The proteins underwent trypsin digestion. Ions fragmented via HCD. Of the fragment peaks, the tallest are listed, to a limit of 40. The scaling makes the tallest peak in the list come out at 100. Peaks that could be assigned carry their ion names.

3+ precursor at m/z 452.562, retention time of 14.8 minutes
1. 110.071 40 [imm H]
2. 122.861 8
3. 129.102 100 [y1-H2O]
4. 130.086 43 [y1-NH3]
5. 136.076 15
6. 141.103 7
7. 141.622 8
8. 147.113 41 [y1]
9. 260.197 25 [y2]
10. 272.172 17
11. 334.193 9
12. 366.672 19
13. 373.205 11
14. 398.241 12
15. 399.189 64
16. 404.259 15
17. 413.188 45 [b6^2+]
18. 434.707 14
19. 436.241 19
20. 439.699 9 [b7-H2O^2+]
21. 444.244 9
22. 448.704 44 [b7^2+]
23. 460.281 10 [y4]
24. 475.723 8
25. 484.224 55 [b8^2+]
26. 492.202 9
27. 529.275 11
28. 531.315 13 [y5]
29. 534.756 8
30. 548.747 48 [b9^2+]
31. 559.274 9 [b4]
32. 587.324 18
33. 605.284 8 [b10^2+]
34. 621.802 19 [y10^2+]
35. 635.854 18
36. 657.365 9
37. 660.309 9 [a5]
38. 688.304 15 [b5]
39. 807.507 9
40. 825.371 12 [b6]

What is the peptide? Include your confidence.
LC(+57.02)REEHAAELK
Confidence: confident, 99%
Probably mixed in: RTSPSKPSSAPALKPGPK (4+), giving 398.24 [y4], 529.28 [b5], 657.37 [b6], 807.51 [y8]